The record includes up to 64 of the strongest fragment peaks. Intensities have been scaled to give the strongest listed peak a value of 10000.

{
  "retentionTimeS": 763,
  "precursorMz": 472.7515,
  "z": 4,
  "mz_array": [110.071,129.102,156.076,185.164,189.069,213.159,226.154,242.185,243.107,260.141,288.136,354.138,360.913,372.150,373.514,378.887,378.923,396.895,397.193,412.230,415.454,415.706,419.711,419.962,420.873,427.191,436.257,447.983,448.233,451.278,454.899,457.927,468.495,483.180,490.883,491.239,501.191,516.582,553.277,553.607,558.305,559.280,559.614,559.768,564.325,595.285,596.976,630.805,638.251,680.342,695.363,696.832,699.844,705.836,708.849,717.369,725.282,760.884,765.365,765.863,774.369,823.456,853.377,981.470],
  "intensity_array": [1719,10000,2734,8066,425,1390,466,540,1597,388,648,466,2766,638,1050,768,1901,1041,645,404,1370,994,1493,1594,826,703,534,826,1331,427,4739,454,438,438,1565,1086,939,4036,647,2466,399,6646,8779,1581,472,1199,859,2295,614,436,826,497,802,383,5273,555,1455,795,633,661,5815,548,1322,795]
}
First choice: VIKMGVAAHKKSHEESH 99%
Calculated mass: 1886.9785 Da
Precursor mass error: -0.8 ppm
Intensity explained: 68%
Bond coverage: 16 of 16
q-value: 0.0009
Precursor neutral mass: 1886.977 Da
Stretches of unproven order: none
Peaks accounted for:
* 110.071 = immonium H
* 156.076 = y1
* 185.164 = a2
* 189.069 = internal-MG
* 213.159 = b2
* 242.185 = internal-IK
* 243.107 = y2
* 260.141 = internal-KM
* 288.136 = internal-MGV
* 354.138 = y3-H2O
* 372.150 = y3
* 373.514 = y9+++
* 397.193 = y10+++
* 419.711 = y15++++
* 419.962 = y15++++ isotope
* 420.873 = y11+++
* 427.191 = y7++
* 447.983 = y16++++
* 448.233 = y16++++ isotope
* 468.495 = p-NH3++++
* 483.180 = y4-H2O
* 491.239 = y8++
* 501.191 = y4
* 516.582 = y14+++
* 559.280 = y15+++
* 559.614 = y15+++ isotope
* 559.768 = y9++
* 595.285 = y10++
* 596.976 = y16+++
* 630.805 = y11++
* 638.251 = y5
* 680.342 = y12++
* 699.844 = y13-H2O++
* 708.849 = y13++
* 725.282 = y6
* 765.365 = y14-H2O++
* 765.863 = y14-NH3++
* 774.369 = y14++
* 853.377 = y7
* 981.470 = y8

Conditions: Origin (species): Homo sapiens. A protease was not used on the sample before the peptides were measured. MS/MS on LTQ Orbitrap, fragmentation by HCD.